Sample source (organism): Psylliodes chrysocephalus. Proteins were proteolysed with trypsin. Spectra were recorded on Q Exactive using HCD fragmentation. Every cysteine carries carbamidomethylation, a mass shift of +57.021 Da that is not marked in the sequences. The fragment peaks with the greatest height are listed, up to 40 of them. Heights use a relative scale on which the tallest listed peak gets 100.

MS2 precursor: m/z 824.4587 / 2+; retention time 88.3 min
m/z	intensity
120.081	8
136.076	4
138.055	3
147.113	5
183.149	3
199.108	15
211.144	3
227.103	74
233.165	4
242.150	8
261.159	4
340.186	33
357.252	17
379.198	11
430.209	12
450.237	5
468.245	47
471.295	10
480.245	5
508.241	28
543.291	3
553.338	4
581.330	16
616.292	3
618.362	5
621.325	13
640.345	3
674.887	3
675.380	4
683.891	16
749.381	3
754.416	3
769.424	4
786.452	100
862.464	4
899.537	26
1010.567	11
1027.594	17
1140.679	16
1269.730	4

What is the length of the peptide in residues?
15 residues in total.

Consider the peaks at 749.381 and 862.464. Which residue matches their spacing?
The peaks are 113.083 apart, matching leucine or isoleucine (L/I) with residue mass 113.084.

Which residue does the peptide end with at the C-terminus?
It is lysine (K).

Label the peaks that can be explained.
120.081 (imm. F) | 147.113 (y1+) | 183.149 (internal-IP-CO) | 199.108 (internal-PE-CO) | 211.144 (internal-IP) | 227.103 (internal-PE) | 242.150 (internal-LQ) | 340.186 (internal-IPE) | 357.252 (y3+) | 379.198 (b4+) | 430.209 (internal-PAFN) | 468.245 (internal-PELQ) | 471.295 (y4+) | 480.245 (a5+) | 508.241 (b5+) | 581.330 (internal-PELQI) | 618.362 (y5+) | 621.325 (b6+) | 640.345 (internal-PAFNPL) | 674.887 (y12-H2O++) | 675.380 (y12-NH3++) | 683.891 (y12++) | 749.381 (b7+) | 769.424 (y7-NH3+) | 786.452 (y7+) | 862.464 (b8+) | 899.537 (y8+) | 1010.567 (y9-NH3+) | 1027.594 (y9+) | 1140.679 (y10+) | 1269.730 (y11+)

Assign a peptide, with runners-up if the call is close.
- [Gln->pyro-Glu]-QGIPELQIPAFNPLK | 99%